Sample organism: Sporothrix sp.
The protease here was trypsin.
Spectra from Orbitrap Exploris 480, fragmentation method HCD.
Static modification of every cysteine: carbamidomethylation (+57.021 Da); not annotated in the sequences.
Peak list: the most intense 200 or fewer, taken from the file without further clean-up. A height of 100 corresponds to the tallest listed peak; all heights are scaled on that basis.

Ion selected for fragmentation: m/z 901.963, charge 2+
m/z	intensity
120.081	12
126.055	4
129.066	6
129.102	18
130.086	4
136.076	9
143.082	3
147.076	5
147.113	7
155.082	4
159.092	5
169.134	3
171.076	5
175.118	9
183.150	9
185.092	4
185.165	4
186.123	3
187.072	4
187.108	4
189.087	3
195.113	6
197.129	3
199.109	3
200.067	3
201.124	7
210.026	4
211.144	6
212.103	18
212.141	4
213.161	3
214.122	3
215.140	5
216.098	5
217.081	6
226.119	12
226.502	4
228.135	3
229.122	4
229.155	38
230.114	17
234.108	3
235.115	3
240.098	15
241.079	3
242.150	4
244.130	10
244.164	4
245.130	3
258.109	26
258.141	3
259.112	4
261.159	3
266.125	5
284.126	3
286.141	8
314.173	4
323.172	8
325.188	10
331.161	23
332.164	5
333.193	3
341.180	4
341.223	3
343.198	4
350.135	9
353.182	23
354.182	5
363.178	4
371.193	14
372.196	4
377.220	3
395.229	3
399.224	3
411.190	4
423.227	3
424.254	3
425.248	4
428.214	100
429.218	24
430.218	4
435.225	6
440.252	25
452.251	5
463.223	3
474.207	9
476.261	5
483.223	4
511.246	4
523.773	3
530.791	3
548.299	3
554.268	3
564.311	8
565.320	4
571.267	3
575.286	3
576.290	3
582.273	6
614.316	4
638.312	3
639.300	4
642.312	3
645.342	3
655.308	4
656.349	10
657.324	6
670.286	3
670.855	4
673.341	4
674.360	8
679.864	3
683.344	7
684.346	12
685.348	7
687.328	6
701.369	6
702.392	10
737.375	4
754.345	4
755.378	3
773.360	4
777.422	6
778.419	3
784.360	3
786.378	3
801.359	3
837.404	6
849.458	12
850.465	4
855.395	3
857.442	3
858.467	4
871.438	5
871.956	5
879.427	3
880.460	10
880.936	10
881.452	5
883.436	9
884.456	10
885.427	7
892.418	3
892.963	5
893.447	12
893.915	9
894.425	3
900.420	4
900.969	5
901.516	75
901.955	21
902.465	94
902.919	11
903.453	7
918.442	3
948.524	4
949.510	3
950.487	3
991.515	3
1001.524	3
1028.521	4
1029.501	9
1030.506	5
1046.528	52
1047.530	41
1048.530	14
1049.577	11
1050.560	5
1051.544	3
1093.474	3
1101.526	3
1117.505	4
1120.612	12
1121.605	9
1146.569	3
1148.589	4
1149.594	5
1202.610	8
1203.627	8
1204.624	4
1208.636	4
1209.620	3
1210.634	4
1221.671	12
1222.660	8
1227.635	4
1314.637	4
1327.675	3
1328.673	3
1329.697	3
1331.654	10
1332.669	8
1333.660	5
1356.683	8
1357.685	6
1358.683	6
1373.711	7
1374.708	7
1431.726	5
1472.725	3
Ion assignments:
175.118,y1 +R
702.392,y8
849.458,y9 +F
948.524,y10 +V
1049.577,y11 +T
1120.612,y12 +A
1221.671,y13 +T
679.864,y14^2 +H
331.161,b3 +[Carbamyl]-SSL
754.345,b8
855.395,b9 +T
1101.526,b11 +VF
670.855,y14-18^2
200.067,b2-18
892.963,parent-18^2
893.447,parent-17^2
120.081,Imm-F
332.164,b3+i
850.465,y9+i
Suggested sequence: [Carbamyl]-SSLGGHTATVFGATGALGR
Certainty: 35%
Measured neutral mass: 1801.911 Da